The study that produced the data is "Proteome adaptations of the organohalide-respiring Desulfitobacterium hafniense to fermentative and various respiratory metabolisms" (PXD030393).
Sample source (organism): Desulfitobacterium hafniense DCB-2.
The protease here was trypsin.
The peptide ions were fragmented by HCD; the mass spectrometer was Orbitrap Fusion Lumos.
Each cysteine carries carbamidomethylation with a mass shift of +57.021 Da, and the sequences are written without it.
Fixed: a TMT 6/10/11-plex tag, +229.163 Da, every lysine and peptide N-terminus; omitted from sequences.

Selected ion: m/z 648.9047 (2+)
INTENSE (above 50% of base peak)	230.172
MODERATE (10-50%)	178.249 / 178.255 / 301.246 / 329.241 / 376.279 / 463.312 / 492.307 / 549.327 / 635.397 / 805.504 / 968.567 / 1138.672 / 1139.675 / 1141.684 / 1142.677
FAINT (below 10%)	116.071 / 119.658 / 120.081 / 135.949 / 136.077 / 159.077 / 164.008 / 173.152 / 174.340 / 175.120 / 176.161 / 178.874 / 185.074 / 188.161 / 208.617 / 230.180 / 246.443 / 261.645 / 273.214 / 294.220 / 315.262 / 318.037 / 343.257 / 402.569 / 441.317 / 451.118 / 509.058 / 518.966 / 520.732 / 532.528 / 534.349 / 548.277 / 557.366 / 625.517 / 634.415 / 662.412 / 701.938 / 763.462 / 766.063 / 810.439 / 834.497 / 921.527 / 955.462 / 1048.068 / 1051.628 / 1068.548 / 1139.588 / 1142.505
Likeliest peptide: VYGLTASK
P(correct): 99%
PTMs: only the fixed ones; Chemical formula: C54[13C]8H103N11[15N]2O16; Precursor error: +7.2 ppm; Share of listed intensity explained: 54%; Backbone bonds with an ion: 7 of 7; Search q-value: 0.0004; Observed mass: 1295.795 Da; Residues the ladder does not order: none
Peak annotations: 136.077 = imm. Y, 230.172 = cleaved tag, 301.246 = a1, 329.241 = b1, 376.279 = y1, 463.312 = y2, 492.307 = b2, 534.349 = y3, 549.327 = b3, 634.415 = a4, 635.397 = y4, 662.412 = b4, 763.462 = b5, 805.504 = y6, 834.497 = b6, 921.527 = b7, 968.567 = y7